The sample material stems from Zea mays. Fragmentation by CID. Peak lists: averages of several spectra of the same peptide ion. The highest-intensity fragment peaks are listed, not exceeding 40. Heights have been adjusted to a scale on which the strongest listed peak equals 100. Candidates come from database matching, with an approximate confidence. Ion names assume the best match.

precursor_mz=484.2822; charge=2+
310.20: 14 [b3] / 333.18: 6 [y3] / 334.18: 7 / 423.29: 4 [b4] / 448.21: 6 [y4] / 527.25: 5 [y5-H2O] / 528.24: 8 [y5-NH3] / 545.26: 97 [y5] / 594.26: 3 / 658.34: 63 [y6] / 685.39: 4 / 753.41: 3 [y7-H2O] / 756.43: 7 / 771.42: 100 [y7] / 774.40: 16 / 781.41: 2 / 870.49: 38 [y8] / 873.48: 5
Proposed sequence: PVILPDSAR
Probability correct: 99%
Bonds covered: 6 of 8
Order taken from the database: S7-R9